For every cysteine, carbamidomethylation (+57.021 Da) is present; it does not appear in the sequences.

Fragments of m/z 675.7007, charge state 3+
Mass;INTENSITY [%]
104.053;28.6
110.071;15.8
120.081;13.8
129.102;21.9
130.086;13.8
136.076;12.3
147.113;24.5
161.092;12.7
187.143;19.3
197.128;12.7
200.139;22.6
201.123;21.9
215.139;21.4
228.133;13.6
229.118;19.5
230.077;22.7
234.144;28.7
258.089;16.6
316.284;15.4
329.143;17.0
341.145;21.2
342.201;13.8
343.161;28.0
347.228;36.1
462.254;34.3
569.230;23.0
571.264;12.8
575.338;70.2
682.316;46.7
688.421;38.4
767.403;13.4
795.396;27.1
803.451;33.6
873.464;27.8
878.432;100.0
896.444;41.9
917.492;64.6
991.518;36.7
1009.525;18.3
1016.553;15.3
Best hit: TSNEHLLTIVNDILDLSK, 99%
Theoretical neutral mass: 2024.0790 Da
Precursor mass error: +0.6 ppm
Share of listed intensity explained: 83%
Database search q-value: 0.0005
Stretches of unproven order: T1-H5
Identified fragments:
878.432	b8-H2O
575.338	y5
917.492	y8
682.316	b6
896.444	b8
688.421	y6
991.518	b9-H2O
347.228	y3
462.254	y4
803.451	y7
234.144	y2
343.161	internal-NDI
795.396	b7
147.113	y1
569.230	b5
230.077	internal-ND
129.102	y1-H2O
201.123	internal-LS
215.139	internal-LT
229.118	internal-DI
187.143	internal-LT-CO
1009.525	b9
329.143	internal-VND
110.071	imm(H)
1016.553	y9
130.086	y1-NH3
342.201	internal-DIL
767.403	a7
161.092	a2
197.128	internal-LT-H2O

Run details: Cleaved with trypsin. Spectra from Q Exactive. These are deconvoluted peaks, so an ion of higher charge, the precursor included, can appear at its 1+ m/z.